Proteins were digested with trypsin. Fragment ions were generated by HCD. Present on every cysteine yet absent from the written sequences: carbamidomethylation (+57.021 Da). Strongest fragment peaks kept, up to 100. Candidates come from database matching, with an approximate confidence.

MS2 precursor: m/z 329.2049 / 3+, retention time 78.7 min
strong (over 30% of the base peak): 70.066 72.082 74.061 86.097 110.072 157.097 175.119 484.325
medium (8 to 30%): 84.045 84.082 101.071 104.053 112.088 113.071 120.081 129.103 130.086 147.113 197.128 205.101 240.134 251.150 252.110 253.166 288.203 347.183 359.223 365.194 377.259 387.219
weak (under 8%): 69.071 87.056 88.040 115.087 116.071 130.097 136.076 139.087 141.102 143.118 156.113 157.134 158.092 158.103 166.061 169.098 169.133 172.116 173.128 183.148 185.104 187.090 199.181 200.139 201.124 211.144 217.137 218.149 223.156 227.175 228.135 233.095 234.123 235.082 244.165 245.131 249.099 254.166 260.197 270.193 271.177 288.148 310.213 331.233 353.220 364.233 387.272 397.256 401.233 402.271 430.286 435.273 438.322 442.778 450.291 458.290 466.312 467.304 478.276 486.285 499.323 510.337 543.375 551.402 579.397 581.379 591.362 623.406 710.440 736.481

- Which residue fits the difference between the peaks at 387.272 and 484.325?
  The spacing of 97.053 matches proline (P), whose residue mass is 97.053.

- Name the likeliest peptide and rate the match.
  * TMLRPVLR, very strong

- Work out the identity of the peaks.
  86.097 imm(L/I), 74.061 a1, 175.119 y1, 70.066 imm(P), 72.082 imm(V), 484.325 y4, 205.101 a2, 104.053 imm(M), 377.259 y6²⁺, 288.203 y2, 112.088 imm(R-NH3), 197.128 int. PV, 270.193 y2-H2O, 442.778 y7²⁺, 466.312 y4-H2O, 217.137 int. ML-CO, 158.092 y1-NH3, 169.133 int. PV-CO, 401.233 int. MLR, 271.177 y2-NH3, 736.481 y6-NH3, 245.131 int. ML, 387.272 y3, 233.095 b2, 310.213 int. PVL
Apparently also in the isolation window: RMVVPAALK, charge 3, m/z 328.87; its peaks: 147.113 y1, 260.197 y2, 288.148 b2, 331.233 y3, 387.219 b3, 402.271 y4, 486.285 b4, 499.323 y5